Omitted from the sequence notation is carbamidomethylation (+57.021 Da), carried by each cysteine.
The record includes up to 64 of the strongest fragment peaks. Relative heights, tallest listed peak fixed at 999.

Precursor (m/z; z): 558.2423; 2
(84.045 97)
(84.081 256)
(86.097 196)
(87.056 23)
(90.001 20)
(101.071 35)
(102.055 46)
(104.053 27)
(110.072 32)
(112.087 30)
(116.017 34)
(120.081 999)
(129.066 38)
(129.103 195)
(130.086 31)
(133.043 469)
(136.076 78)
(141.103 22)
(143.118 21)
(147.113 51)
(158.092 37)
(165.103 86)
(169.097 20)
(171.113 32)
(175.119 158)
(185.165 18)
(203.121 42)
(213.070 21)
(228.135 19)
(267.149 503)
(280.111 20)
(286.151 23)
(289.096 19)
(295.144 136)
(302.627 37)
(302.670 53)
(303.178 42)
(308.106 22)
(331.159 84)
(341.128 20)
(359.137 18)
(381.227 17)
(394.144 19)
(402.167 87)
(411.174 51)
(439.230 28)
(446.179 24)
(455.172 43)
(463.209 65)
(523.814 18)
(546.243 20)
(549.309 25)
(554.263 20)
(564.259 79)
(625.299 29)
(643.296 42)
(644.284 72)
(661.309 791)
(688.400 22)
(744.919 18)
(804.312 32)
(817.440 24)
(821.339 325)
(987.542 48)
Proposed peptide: FFCPTCQR
Match probability: 0.99
Formula: C48H70N14O13S2
Precursor error: +1.1 ppm
Matched intensity: 72%
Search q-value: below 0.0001
Peak annotations:
F immonium: 120.081
y5: 661.309
a2: 267.149
C(cam) immonium: 133.043
y6: 821.339
y1: 175.119
b2: 295.144
Q-NH3 immonium: 84.045
y6-H2O++: 402.167
y5++: 331.159
y4: 564.259
y5-NH3: 644.284
y3: 463.209
y6++: 411.174
b3: 455.172
y2: 303.178
y5-H2O: 643.296
y1-NH3: 158.092
Q immonium: 101.071
y6-NH3: 804.312
R-NH3 immonium: 112.087
y3-NH3: 446.179
y2-NH3: 286.151
internal-FC: 308.106
internal-CPT-H2O: 341.128
y4-H2O: 546.243
internal-FC-CO: 280.111
internal-CQ: 289.096
internal-CPT: 359.137

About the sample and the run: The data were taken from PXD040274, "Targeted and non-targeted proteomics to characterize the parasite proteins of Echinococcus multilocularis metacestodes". The sample comes from Echinococcus multilocularis. Experimental condition: material: metacestode vesicle tissue; method: nanoLC C18, Q Exactive, data-dependent label-free. Proteins were cut into peptides with trypsin. Fragmentation | HCD.